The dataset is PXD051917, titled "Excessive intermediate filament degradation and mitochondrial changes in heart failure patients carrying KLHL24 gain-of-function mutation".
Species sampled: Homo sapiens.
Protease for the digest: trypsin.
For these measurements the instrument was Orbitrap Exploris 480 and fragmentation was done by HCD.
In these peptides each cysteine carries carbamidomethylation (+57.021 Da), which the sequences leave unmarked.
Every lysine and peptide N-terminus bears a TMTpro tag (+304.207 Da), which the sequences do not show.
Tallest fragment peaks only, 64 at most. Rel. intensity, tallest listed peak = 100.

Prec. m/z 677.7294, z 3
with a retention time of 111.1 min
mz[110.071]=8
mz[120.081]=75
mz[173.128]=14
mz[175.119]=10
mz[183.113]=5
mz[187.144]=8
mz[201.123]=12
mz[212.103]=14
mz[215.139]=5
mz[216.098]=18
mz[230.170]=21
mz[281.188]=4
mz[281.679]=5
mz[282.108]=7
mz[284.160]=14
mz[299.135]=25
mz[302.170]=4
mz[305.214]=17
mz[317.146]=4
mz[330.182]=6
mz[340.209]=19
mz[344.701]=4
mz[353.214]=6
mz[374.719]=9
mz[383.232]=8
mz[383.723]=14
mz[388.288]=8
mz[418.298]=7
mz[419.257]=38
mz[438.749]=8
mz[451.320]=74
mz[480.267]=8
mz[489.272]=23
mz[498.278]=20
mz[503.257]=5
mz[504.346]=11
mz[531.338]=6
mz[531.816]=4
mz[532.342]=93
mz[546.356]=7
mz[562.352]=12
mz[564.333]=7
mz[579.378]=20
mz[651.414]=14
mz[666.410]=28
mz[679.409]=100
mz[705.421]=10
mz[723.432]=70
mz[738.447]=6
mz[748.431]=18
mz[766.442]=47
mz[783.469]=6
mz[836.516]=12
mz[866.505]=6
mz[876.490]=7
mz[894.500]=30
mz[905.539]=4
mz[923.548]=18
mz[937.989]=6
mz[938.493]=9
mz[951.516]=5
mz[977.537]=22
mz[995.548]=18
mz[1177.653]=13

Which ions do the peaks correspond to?
| m/z | ion |
|---|---|
| 451.32 | y1 +K |
| 579.38 | y2 +Q |
| 666.41 | y3 +S |
| 723.43 | y4 +G |
| 836.52 | y5 +L |
| 923.55 | y6 +S |
| 419.26 | b1 +N |
| 532.34 | b2 +L |
| 679.41 | b3 +F |
| 766.44 | b4 +S |
| 894.50 | b5 +Q |
| 995.55 | b6 +T |
| 562.35 | y2-NH3 |
| 281.68 | y2-NH3²⁺ |
| 705.42 | y4-H2O |
| 353.21 | y4-H2O²⁺ |
| 905.54 | y6-H2O |
| 748.43 | b4-H2O |
| 876.49 | b5-H2O |
| 977.54 | b6-H2O |
| 1177.65 | b8-H2O |
| 504.35 | a2 |
| 651.41 | a3 |
| 738.45 | a4 |
| 866.51 | a5 |
| 173.13 | internal LS-CO |
| 183.11 | internal LS-H2O |
| 187.14 | internal TL-CO |
| 201.12 | internal LS |
| 215.14 | internal TL |
| 216.10 | internal SQ |
| 284.16 | internal TLS-H2O |
| 299.14 | internal SQT-H2O |
| 302.17 | internal TLS |
| 317.15 | internal SQT |
| 120.08 | Imm-F |
| 305.21 | whole tag |

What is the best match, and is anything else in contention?
NLFSQTLSLGSQK 99%